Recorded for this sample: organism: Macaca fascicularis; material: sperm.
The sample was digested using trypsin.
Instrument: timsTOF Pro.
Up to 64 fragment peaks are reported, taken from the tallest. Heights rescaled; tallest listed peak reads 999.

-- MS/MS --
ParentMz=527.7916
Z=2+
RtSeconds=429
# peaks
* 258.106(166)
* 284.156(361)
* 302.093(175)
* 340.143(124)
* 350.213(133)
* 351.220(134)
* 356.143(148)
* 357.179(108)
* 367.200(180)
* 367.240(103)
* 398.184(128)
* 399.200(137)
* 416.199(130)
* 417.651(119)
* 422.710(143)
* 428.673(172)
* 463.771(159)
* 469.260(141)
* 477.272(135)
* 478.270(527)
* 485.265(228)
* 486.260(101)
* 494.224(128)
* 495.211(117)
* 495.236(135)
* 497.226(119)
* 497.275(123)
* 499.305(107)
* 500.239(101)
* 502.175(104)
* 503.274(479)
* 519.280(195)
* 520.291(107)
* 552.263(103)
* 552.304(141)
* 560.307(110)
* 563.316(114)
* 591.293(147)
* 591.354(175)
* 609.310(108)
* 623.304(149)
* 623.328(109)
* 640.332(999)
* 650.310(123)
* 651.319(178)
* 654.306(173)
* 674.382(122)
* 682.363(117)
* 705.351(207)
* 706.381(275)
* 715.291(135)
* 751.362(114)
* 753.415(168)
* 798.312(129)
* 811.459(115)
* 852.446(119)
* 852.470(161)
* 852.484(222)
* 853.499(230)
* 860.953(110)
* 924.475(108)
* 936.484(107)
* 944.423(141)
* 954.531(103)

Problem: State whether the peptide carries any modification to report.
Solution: Negative.

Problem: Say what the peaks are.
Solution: b3-H2O = 284.16, int VIH = 350.21, y8 2+ = 477.27, int VIHQ = 478.27, y4-H2O = 485.27, y4 = 503.27, parent-NH3 2+ = 519.28, b5 = 552.30, y5-NH3 = 623.30, y5 = 640.33, y6 = 753.42, y7 = 852.48

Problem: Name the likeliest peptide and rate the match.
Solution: TTVIHQLDK
P(correct): 0.99

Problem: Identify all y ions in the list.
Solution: y4, y5, y6, y7 and y8.

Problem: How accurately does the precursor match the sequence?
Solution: Theoretical m/z 527.7982; mass error -12.5 ppm.